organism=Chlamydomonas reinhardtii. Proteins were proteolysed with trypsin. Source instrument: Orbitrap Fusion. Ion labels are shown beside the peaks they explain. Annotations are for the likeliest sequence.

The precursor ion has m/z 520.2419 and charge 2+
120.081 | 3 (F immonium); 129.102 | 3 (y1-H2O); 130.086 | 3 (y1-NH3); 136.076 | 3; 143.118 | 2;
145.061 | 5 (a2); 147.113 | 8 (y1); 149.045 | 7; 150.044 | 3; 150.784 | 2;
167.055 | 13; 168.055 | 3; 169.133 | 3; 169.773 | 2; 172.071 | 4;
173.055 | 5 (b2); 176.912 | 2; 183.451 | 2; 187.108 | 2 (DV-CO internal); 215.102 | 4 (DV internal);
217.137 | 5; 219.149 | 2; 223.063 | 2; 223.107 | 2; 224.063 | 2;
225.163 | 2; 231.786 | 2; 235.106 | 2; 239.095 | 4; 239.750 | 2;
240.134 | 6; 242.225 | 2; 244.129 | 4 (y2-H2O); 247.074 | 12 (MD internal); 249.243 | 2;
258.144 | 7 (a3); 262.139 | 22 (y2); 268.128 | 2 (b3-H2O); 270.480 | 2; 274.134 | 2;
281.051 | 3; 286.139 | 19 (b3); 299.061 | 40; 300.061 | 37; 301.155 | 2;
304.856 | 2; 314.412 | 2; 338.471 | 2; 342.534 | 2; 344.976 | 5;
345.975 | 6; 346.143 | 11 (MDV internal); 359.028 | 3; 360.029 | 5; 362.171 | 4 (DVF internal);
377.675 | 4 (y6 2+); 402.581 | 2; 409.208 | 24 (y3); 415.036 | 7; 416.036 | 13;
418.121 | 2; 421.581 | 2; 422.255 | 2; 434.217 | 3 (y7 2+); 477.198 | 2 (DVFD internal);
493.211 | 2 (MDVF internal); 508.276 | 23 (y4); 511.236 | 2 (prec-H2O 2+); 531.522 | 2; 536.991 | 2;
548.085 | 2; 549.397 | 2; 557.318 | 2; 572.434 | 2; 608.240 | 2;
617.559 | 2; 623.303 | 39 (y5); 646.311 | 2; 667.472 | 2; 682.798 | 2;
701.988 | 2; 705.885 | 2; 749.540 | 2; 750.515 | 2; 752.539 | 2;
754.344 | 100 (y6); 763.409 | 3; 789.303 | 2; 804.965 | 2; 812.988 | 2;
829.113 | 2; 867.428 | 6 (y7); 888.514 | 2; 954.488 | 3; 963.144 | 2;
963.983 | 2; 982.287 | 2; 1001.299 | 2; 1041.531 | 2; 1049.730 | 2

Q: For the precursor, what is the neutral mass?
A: Taking the proton mass 1.00728 off the m/z and then multiplying by 2 gives 1038.469 Da.

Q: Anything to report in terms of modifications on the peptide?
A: No, none.

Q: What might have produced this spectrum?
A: {"DGIMDVFDK": "very strong, 99%"}

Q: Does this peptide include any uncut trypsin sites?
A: Zero.

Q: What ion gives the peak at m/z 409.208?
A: For m/z 409.208, the assignment is y3: the last 3 residues (FDK), charge 1+.

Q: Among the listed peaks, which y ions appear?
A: y1, y2, y3, y4, y5, y6 and y7.